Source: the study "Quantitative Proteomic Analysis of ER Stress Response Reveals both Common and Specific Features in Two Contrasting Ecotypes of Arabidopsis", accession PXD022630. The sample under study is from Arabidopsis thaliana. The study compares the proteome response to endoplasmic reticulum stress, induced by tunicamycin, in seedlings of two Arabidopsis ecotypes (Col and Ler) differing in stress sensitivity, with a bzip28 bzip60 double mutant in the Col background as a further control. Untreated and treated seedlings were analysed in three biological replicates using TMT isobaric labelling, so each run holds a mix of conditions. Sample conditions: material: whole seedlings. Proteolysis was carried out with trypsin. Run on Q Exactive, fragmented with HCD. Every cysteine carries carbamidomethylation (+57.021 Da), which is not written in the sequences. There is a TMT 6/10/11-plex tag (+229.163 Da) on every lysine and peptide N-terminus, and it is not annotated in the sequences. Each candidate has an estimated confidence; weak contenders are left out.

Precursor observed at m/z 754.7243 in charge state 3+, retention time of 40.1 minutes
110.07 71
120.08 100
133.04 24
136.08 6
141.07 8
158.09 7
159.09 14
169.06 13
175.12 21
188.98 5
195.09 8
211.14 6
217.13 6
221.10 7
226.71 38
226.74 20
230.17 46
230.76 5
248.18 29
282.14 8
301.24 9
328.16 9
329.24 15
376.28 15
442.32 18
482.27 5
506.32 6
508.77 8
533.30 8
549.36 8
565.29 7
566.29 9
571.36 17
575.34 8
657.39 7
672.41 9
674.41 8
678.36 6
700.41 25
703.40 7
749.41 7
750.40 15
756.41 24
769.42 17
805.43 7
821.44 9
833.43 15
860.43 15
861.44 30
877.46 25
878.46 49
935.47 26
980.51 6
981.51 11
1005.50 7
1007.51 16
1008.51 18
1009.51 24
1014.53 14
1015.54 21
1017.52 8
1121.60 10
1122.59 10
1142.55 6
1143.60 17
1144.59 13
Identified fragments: {"immonium F": 120.08, "immonium H": 110.07, "intact tag": 230.17, "b4": 700.41, "y8": 877.46, "immonium C(cam)": 133.04, "y1": 175.12, "b2": 442.32, "b6 isotope": 1008.51, "b3": 571.36, "b6": 1007.51, "b5": 860.43, "b1": 329.24, "immonium W": 159.09, "y9": 1014.53, "a4": 672.41, "a1": 301.24, "y6": 749.41, "y1-NH3": 158.09, "y4": 565.29, "y5": 678.36}
Putative IDs:
  VIEECFIQHGAAIGFWR (secure)
Monoisotopic mass: 2261.1618 Da
Error: -4.8 ppm